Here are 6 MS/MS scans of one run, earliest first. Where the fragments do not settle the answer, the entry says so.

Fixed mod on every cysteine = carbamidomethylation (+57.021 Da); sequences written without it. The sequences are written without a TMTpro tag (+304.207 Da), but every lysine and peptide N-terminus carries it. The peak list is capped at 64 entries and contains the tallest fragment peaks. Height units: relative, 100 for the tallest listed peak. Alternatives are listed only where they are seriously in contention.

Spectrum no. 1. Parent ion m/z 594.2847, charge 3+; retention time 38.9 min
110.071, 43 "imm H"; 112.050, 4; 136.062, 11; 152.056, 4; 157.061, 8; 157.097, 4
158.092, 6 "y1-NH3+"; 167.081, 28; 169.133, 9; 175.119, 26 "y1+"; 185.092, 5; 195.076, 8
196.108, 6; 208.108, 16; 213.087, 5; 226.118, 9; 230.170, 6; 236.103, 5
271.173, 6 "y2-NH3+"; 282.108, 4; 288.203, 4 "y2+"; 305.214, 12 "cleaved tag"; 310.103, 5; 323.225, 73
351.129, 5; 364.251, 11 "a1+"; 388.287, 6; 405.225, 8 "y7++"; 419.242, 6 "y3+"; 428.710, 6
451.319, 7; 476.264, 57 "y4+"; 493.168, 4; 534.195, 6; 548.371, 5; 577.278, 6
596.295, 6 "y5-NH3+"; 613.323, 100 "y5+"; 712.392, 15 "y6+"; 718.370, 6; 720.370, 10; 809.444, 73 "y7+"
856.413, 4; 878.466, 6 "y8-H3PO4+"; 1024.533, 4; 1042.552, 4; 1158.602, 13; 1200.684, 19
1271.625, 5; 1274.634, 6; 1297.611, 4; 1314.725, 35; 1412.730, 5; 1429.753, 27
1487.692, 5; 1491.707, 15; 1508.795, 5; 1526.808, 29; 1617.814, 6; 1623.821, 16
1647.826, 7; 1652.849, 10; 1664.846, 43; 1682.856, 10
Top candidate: SSPDNS[Phospho]PVHGMLR (prob. 75%); alternatively SS[Phospho]PDNSPVHGMLR (prob. 20%)
Localization is not certain.

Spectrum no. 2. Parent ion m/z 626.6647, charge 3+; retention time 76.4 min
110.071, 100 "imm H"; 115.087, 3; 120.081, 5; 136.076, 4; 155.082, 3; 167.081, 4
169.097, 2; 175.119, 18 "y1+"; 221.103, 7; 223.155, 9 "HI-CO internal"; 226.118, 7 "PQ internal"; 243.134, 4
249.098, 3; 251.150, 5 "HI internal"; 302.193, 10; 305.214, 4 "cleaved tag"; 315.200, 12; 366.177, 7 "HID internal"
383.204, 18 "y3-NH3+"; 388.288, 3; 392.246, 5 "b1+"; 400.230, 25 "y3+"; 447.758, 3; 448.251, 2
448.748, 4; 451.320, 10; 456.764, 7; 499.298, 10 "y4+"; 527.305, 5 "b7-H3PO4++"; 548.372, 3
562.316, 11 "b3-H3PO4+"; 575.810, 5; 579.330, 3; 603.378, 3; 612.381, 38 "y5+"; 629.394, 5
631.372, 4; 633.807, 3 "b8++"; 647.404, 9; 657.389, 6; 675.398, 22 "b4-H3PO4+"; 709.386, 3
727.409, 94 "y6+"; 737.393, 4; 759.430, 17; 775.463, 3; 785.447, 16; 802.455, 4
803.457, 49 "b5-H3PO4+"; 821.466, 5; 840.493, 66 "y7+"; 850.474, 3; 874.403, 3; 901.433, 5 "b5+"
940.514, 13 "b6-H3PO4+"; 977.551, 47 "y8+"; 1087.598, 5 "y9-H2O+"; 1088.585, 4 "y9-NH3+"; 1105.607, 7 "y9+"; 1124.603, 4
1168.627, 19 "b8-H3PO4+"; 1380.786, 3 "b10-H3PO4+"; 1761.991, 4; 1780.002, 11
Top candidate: ST[Phospho]SIQHIDIVPQR (prob. 50%); alternatively STS[Phospho]IQHIDIVPQR (prob. 45%)
Localization is not certain.

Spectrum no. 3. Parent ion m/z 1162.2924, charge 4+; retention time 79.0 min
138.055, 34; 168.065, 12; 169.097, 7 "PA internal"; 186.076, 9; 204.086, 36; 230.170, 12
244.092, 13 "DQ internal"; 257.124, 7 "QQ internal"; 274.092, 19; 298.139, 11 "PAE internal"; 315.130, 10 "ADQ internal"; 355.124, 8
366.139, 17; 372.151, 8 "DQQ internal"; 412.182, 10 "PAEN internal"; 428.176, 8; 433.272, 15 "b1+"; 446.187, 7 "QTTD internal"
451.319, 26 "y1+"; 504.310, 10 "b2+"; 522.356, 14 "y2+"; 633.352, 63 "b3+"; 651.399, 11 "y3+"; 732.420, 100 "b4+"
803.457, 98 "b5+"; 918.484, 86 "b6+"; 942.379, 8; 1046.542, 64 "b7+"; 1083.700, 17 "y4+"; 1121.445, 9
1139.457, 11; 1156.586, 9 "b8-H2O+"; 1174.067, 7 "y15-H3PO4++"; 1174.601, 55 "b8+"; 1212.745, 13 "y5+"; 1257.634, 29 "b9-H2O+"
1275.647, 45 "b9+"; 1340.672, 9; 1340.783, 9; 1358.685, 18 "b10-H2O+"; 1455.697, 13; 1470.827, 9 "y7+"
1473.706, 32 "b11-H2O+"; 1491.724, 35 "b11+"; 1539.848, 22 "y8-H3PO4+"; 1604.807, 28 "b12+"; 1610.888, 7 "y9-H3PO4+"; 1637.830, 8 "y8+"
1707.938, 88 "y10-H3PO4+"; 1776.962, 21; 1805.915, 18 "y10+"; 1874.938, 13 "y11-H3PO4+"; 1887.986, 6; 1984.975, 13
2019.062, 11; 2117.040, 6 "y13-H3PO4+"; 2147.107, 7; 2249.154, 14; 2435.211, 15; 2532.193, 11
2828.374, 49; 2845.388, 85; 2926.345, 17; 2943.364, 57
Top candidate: QAEVADQQTTDLPAENGETENQS[Phospho]PAS[Phospho]EEEKEAK (prob. 98%)
Chemical formula: C168[13C]21H306N44[15N]6O80P2
Calculated monoisotopic mass: 4645.1415 Da
Order not shown by the fragments: T10-D11, P13-S23, P24-A25

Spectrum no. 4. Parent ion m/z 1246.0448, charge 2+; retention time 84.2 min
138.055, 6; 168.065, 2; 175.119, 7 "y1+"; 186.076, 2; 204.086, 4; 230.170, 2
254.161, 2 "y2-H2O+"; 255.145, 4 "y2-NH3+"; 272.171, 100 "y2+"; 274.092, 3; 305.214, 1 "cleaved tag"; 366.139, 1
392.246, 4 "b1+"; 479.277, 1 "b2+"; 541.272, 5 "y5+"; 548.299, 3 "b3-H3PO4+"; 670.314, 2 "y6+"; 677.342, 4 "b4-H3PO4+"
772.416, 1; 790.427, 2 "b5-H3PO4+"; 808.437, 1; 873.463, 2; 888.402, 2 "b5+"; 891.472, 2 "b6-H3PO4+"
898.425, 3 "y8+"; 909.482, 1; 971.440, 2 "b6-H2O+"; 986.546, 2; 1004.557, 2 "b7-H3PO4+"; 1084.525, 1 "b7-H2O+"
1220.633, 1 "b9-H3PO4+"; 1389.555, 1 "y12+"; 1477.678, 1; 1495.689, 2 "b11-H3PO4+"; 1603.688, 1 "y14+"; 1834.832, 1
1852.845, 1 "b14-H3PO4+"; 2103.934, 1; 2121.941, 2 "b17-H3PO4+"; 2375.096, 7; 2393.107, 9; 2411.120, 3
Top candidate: SSS[Phospho]EITLSECDVEEPGDPR (prob. 95%)
Chemical formula: C92[13C]7H161N24[15N]2O44PS
Calculated monoisotopic mass: 2490.0794 Da
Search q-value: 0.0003
Order not shown by the fragments: S3-I5, T6-L7, S8-D11, V12-E13, P15-D17

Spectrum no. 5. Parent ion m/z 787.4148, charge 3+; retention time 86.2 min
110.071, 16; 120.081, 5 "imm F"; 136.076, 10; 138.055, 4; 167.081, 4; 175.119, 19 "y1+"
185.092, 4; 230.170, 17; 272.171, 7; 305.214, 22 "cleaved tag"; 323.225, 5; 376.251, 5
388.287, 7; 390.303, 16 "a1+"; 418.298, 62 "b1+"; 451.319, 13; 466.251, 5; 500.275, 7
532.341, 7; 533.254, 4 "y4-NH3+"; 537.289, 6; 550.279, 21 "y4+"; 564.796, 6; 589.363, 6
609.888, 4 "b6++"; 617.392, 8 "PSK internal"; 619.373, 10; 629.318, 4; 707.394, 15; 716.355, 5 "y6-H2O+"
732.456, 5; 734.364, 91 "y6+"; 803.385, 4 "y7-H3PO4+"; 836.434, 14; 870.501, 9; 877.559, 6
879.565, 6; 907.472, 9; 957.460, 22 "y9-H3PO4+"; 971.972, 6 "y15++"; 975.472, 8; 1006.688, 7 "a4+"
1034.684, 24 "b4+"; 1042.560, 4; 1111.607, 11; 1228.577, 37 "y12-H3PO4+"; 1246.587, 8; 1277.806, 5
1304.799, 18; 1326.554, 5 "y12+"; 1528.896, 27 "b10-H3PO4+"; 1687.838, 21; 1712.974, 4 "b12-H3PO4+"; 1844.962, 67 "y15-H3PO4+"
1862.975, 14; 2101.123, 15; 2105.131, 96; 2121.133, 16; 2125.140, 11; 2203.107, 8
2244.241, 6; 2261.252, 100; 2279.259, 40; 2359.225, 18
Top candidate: LPSKPSSPGS[Phospho]PSPMFR (prob. 65%); alternatively LPSKPSS[Phospho]PGSPSPMFR (prob. 35%)
Localization is not certain.

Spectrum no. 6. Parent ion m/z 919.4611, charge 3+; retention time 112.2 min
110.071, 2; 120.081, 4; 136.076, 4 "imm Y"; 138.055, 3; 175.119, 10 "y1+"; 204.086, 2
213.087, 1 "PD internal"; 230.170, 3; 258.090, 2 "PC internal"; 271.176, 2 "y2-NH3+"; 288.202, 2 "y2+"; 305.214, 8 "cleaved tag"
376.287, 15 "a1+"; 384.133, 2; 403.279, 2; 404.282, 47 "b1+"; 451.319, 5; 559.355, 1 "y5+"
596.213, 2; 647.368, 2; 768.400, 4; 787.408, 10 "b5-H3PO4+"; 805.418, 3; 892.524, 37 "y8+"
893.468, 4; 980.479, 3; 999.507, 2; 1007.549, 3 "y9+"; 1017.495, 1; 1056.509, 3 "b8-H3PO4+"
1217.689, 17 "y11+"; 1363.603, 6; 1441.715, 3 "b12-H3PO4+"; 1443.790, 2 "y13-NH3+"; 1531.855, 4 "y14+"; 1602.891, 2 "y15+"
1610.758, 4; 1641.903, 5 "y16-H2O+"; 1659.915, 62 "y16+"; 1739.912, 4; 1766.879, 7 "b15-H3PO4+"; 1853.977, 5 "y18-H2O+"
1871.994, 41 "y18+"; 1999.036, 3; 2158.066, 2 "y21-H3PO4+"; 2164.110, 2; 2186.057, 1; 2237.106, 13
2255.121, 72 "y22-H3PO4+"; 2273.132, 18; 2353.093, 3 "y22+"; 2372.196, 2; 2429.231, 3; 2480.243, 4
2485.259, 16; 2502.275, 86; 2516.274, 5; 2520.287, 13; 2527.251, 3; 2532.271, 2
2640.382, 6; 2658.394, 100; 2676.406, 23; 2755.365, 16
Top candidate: VPCGS[Phospho]PDGAASRPLDGYISALLR (prob. 99%)
Chemical formula: C110[13C]7H192N31[15N]2O39PS
Calculated monoisotopic mass: 2755.3689 Da
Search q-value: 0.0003
Order not shown by the fragments: P2-S5, P6-D7, A10-R12, P13-L14, G16-I18, S19-L21

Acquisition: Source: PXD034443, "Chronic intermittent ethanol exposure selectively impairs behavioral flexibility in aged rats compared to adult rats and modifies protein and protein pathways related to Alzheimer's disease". The sample material stems from Rattus norvegicus. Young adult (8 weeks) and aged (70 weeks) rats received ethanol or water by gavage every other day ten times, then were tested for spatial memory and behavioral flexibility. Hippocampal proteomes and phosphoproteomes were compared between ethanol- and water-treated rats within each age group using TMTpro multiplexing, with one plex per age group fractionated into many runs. Sample conditions: material: hippocampus; time: young adult (8 weeks old at start); extract: phosphopeptide enrichment; tmt mix: ethanol gavage and water gavage rats; fraction: 3. The proteins underwent trypsin digestion. Spectra were acquired on Q Exactive HF.